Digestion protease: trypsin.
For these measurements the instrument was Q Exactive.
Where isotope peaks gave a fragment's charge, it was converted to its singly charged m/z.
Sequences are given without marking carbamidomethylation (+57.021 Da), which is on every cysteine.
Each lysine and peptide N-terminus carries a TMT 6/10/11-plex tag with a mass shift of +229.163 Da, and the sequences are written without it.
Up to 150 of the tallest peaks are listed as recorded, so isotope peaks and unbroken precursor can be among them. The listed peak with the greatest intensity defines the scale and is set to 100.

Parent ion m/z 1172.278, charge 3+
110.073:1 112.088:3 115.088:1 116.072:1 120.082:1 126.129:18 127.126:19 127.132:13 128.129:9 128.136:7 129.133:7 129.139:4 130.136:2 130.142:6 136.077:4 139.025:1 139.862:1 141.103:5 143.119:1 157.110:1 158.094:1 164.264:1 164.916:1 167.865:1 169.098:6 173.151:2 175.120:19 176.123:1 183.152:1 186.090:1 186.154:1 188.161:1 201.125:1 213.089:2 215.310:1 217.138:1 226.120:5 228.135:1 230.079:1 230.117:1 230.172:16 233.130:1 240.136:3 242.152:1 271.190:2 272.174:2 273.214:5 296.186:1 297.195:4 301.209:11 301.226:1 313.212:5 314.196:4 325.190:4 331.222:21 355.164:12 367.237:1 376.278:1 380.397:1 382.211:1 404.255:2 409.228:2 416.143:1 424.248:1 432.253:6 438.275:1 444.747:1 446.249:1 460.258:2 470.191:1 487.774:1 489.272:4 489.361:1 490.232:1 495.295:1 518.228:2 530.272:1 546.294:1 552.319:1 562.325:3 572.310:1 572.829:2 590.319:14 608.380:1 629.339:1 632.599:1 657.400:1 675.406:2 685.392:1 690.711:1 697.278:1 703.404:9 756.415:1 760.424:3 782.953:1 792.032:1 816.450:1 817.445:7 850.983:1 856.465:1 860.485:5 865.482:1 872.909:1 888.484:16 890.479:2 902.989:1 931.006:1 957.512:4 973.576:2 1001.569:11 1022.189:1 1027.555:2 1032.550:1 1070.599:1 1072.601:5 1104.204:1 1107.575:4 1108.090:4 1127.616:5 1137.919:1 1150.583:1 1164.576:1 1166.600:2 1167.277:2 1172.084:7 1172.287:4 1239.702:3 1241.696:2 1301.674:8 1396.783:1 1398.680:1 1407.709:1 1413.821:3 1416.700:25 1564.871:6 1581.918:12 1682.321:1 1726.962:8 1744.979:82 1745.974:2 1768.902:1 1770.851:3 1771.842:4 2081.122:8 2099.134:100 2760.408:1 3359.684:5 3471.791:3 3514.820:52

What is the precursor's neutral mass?
3513.812 Da, from (m/z − 1.00728) × 3.

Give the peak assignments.
175.120  y1
331.222  y2
446.249  y3
487.774  y9^2
572.829  y11^2
1413.821  y14
1581.918  y16
1744.979  y17
2099.134  y21
1107.575  y22^2
301.209  b1
432.253  b2
489.272  b3
590.319  b4
703.404  b5
760.424  b6
817.445  b7
888.484  b8
1001.569  b9
1072.601  b10
1301.674  b12
1416.700  b13
1770.851  b17
157.110  y1-H2O
158.094  y1-NH3
313.212  y2-H2O
314.196  y2-NH3
530.272  y4-NH3
629.339  y5-NH3
957.512  y9-NH3
1070.599  y10-NH3
1127.616  y11-NH3
1396.783  y14-NH3
1564.871  y16-NH3
782.953  y16-NH3^2
1726.962  y17-H2O
2081.122  y21-H2O
572.310  b4-H2O
685.392  b5-H2O
1398.680  b13-H2O
273.214  a1
404.255  a2
562.325  a4
675.406  a5
860.485  a8
973.576  a9
1166.600  precursor-NH3^3
1172.287  precursor^3
3514.820  precursor
141.103  int. PA-CO
169.098  int. PA
186.090  int. AN
201.125  int. TV
213.089  int. DP
226.120  int. PAG
228.135  int. IGG
230.079  int. ND
230.117  int. GAT
240.136  int. PAA
242.152  int. GAL
325.190  int. PAGV
355.164  int. DPAA
416.143  int. ANDD
438.275  int. PAGVL
495.295  int. PAGVLG
518.228  int. PAADY
112.088  R-NH3 immonium
136.077  Y immonium
230.172  intact tag
126.129  tag reporter
127.126  tag reporter
127.132  tag reporter
128.129  tag reporter
128.136  tag reporter
129.133  tag reporter
129.139  tag reporter
130.136  tag reporter
130.142  tag reporter
176.123  y1 13C
1745.974  y17 13C
1771.842  b17 13C

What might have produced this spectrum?
  AMGTIGGALANDDPAADYPAGVLGLGATVVTDRR (0.99)

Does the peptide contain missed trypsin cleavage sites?
Cleavage was missed after R33, for a total of 1.

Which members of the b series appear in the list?
b1, b2, b3, b4, b5, b6, b7, b8, b9, b10, b12, b13 and b17.

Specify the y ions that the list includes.
y1, y2, y3, y9, y11, y14, y16, y17, y21 and y22.